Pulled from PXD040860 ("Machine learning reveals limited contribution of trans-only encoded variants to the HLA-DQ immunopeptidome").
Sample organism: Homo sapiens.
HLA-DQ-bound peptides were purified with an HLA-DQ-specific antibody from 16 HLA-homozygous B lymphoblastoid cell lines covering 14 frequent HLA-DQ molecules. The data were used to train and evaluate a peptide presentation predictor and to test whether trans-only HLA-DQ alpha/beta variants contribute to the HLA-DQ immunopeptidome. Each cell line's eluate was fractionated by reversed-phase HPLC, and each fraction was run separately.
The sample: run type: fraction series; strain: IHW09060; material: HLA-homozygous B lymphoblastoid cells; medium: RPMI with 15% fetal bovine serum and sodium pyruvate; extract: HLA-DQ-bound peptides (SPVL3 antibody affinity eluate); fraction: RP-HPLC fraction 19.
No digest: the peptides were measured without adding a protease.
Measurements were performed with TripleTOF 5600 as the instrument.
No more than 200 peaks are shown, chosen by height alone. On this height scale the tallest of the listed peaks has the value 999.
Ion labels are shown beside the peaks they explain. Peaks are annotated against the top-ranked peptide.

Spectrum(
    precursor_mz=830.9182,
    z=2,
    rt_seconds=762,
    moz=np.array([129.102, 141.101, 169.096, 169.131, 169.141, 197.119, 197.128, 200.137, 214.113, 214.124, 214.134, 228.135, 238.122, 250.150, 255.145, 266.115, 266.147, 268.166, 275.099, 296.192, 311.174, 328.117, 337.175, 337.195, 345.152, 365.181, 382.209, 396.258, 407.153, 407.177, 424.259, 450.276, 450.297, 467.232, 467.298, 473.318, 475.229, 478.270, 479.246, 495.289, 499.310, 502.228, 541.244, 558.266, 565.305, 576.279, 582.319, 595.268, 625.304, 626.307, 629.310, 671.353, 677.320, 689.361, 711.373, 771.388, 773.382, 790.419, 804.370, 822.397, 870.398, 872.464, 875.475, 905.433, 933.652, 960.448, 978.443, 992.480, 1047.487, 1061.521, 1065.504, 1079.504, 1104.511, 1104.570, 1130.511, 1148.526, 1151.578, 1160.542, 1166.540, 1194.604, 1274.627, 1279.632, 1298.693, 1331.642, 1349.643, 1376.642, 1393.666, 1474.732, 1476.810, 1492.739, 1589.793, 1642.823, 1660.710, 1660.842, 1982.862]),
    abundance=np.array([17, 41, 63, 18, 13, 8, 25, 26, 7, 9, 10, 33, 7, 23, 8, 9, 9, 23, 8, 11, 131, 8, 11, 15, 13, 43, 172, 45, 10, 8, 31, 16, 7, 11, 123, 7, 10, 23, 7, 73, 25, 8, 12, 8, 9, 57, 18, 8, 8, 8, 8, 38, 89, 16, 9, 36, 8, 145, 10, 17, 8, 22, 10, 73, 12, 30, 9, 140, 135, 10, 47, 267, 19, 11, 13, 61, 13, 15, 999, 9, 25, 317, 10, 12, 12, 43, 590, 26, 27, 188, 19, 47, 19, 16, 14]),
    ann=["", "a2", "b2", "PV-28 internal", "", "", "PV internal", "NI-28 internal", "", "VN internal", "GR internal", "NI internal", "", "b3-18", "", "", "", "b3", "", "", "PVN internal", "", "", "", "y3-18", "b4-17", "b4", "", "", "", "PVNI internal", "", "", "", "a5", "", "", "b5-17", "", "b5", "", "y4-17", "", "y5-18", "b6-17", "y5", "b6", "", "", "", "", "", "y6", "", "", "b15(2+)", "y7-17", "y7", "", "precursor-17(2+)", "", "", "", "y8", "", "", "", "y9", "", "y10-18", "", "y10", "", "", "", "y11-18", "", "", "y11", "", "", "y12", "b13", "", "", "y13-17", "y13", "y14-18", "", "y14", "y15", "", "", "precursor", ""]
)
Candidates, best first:
  APVNISSSDLTGRQDT [high, 99%]
Mods: none | Elemental formula: C67H113N21O28 | Calculated monoisotopic mass: 1659.8064 Da | Cleavages seen: 13 of 15 | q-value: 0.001 | Protein: Casein kinase I isoform delta (CSNK1D, P48730) | Protein positions: 377-392 | Taxon: Homo sapiens | Measured neutral mass: 1659.822 Da